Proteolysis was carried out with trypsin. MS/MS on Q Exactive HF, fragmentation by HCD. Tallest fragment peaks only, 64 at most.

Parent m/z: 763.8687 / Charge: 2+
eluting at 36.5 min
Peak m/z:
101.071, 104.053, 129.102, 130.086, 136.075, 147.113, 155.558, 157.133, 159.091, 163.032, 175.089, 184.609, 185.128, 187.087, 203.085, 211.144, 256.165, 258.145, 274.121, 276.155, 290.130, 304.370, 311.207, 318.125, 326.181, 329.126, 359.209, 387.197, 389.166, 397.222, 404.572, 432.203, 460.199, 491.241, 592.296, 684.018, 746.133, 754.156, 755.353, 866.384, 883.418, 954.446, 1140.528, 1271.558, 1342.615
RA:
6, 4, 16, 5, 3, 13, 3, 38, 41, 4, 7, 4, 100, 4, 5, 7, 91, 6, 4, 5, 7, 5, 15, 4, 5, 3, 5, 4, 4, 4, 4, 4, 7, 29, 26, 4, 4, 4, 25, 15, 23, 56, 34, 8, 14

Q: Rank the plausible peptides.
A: IAAMWAQYTSQEK
ID confidence: 0.99
Also possible: -

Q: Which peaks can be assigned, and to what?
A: immonium Q 101.071; immonium M 104.053; y1-18 129.102; y1-17 130.086; immonium Y 136.075; y1 147.113; a2 157.133; immonium W 159.091; int. AM-28 175.089; b2 185.128; int. AM 203.085; b3 256.165; y2-18 258.145; int. AAM 274.121; y2 276.155; int. MW-28 290.130; int. MW 318.125; int. AMW 389.166; int. AAMW 460.199; y4 491.241; y5 592.296; y6 755.353; y7-17 866.384; y7 883.418; y8 954.446; y9 1140.528; y10 1271.558; y11 1342.615

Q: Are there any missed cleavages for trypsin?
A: Zero missed sites.

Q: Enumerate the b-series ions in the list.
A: b2 and b3.

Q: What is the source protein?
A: phosphoenolpyruvate carboxylase (PCOR1329_LOCUS59042, A0ABN9VP32, Prorocentrum cordatum), residues 640 to 652.

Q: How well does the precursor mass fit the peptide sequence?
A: Theory gives m/z 763.8690; the error is then -0.4 ppm.